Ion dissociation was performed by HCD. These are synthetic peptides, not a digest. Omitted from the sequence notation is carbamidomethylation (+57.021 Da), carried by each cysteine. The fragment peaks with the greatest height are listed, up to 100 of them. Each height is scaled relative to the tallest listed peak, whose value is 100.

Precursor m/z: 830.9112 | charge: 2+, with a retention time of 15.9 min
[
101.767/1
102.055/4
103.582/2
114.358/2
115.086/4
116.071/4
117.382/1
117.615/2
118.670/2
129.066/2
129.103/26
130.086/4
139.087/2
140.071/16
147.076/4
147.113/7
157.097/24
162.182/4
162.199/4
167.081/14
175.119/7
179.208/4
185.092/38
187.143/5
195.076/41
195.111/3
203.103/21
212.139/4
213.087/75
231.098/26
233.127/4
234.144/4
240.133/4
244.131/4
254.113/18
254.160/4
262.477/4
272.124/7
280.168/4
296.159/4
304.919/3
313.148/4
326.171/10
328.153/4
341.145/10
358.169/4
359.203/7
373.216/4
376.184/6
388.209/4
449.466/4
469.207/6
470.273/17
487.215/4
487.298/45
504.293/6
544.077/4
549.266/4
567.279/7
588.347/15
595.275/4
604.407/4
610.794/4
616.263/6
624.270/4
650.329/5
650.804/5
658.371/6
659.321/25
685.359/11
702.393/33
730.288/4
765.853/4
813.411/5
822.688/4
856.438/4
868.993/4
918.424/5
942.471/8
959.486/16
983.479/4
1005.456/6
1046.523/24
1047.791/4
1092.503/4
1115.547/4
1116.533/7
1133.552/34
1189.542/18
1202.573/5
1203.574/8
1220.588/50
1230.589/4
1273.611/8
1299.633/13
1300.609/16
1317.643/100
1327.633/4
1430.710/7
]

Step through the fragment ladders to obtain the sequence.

Precursor: m/z 830.9112; charge: 2+; neutral mass: 1659.808 Da.

For the y series, read from the C-terminus and start from water plus a proton (19.018):
y1 147.113: +128.095 = K
y2 234.144: +87.031 = S
y4 487.298: +253.154 = maybe P + R; order not shown
y5 588.347: +101.049 = T
y6 702.393: +114.046 = N
y8 959.486: +257.093 = maybe C(+57.02) + P, or E + Q; order not shown
y9 1046.523: +87.037 = S
y10 1133.552: +87.029 = S
y11 1220.588: +87.036 = S
y12 1317.643: +97.055 = P
y13 1430.710: +113.067 = L/I
Delta (MH+ - last y): 230.11 = maybe E + T, or M + V; order not shown

Reading, N- to C-terminus: (230.11 Da)LPSSS(257.093 Da)NT(253.154 Da)SK (unresolved stretches are given as masses). Any L could be I.

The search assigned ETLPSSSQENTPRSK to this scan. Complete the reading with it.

230.11 Da is ET, whose residues add up to 230.090.
257.093 Da is QE, whose residues add up to 257.101.
253.154 Da is PR, whose residues add up to 253.154.
Calculated mass 1659.806 Da; observed 1659.808 Da.

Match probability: 99%
Peak annotations: 147.113 [y1] | 234.144 [y2] | 487.298 [y4] | 588.347 [y5] | 702.393 [y6] | 959.486 [y8] | 1046.523 [y9] | 1133.552 [y10] | 567.279 [y10++] | 1220.588 [y11] | 610.794 [y11++] | 1317.643 [y12] | 659.321 [y12++] | 1430.710 [y13] | 231.098 [b2] | 129.103 [y1-H2O] | 130.086 [y1-NH3] | 373.216 [y3-NH3] | 470.273 [y4-NH3] | 685.359 [y6-NH3] | 813.411 [y7-H2O] | 942.471 [y8-NH3] | 1115.547 [y10-H2O] | 1116.533 [y10-NH3] | 1202.573 [y11-H2O] | 1203.574 [y11-NH3] | 1299.633 [y12-H2O] | 1300.609 [y12-NH3] | 650.329 [y12-H2O++] | 650.804 [y12-NH3++] | 213.087 [b2-H2O] | 326.171 [b3-H2O] | 102.055 [a1] | 203.103 [a2] | 157.097 [internal PS-CO] | 167.081 [internal PS-H2O] | 185.092 [internal PS] | 254.113 [internal PSS-H2O] | 254.160 [internal PR] | 272.124 [internal PSS] | 313.148 [internal NTP] | 487.215 [internal PSSSQ]